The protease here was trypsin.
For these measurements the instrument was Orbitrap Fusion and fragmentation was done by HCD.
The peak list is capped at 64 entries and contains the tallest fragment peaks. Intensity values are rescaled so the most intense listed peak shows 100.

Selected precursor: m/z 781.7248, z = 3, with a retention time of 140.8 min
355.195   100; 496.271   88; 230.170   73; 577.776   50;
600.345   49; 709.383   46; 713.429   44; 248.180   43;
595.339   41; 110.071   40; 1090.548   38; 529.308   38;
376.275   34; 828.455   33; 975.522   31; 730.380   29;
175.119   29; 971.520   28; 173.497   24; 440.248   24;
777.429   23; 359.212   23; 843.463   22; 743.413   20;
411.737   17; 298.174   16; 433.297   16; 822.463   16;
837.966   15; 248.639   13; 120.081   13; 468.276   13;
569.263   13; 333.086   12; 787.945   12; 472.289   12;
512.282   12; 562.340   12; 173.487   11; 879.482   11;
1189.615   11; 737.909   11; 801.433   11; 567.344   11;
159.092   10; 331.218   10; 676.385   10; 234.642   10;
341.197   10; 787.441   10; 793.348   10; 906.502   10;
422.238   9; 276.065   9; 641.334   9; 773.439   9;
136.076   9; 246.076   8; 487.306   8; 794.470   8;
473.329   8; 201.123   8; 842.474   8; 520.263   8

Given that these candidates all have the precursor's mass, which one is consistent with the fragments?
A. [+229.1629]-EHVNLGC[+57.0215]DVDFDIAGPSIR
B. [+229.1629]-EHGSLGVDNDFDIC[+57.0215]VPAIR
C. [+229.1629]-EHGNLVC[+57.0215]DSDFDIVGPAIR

Option A: [+229.1629]-EHVNLGC[+57.0215]DVDFDIAGPSIR. Per candidate, the matched b and y ions number 22 for A, 4 for B and 9 for C.

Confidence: almost certain, 99%
Assigned peaks: 110.071 = H immonium; 120.081 = F immonium; 175.119 = y1; 201.123 = internal SI; 230.170 = tag ion; 248.639 = b2++; 276.065 = internal C[+57.0215]D; 298.174 = b3++; 331.218 = a1; 333.086 = internal GC[+57.0215]D; 355.195 = b4++; 359.212 = b1; 411.737 = b5++; 440.248 = b6++; 468.276 = a2; 472.289 = y4; 496.271 = b2; 512.282 = y5-NH3; 520.263 = b7++; 529.308 = y5; 567.344 = a3; 569.263 = b8-NH3++; 577.776 = b8++; 595.339 = b3; 600.345 = y6; 709.383 = b4; 713.429 = y7; 794.470 = a5; 822.463 = b5; 828.455 = y8; 879.482 = b6; 975.522 = y9; 1090.548 = y10; 1189.615 = y11